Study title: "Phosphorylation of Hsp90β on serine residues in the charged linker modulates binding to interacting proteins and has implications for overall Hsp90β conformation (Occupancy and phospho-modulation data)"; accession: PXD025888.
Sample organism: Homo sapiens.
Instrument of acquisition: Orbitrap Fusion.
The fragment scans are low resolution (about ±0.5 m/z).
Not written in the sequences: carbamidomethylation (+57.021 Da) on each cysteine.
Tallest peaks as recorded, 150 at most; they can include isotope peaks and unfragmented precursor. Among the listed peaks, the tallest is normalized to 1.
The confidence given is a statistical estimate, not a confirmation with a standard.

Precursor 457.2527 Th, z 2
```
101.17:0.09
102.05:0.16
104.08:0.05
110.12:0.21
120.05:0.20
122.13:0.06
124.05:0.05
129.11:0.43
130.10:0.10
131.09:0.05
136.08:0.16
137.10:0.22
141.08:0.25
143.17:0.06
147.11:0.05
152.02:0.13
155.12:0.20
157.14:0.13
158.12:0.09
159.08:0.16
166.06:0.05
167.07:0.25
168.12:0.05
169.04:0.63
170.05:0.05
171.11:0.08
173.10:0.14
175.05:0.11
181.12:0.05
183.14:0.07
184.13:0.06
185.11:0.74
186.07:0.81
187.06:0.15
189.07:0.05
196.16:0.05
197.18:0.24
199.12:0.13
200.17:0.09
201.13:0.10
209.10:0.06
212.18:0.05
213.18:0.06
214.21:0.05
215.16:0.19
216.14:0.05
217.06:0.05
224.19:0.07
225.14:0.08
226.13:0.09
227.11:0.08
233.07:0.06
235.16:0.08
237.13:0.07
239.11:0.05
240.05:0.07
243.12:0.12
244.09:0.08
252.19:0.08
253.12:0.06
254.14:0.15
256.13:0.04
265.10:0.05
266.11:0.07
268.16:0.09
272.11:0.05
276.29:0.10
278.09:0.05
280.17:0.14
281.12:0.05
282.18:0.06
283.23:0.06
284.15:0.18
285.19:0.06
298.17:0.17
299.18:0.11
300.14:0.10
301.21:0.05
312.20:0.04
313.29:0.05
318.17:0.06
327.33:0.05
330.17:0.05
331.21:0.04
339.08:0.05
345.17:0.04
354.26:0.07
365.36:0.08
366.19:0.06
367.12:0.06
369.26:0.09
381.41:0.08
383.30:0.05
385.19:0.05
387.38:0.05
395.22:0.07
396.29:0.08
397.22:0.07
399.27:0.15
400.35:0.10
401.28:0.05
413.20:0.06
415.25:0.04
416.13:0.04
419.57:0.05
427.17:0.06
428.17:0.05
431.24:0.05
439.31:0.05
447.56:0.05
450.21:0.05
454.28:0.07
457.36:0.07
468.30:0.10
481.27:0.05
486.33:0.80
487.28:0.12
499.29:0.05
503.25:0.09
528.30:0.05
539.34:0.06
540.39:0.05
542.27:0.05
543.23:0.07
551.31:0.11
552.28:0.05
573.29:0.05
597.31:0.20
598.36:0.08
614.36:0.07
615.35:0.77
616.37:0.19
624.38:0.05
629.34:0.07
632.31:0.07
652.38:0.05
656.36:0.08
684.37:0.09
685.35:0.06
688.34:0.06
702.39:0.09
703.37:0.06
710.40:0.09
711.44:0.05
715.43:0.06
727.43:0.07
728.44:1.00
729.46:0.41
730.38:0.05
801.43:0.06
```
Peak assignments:
y6 728.44
b2 186.07
y4 486.33
y5 615.35
y1 185.11
b2-NH3 169.04
y5-H2O 597.31
y2 298.17
y3 399.27
y2-H2O 280.17
y4 iso1 487.28
b3 299.18
y4-H2O 468.30
y6-H2O 710.40
y5-H2O iso1 598.36
b3-NH3 282.18
Proposed peptide: GQLESTLR(+10.01) [99%]
Mods: a heavy SILAC label on R8; Formula: C31[13C]6H66N8[15N]4O14; Error: +0.5 ppm; Explained intensity: 34%; Protein match: Rab GTPase-binding effector protein 1 (RABEP1, Q15276); Protein's organism: Homo sapiens; Precursor neutral mass: 912.491 Da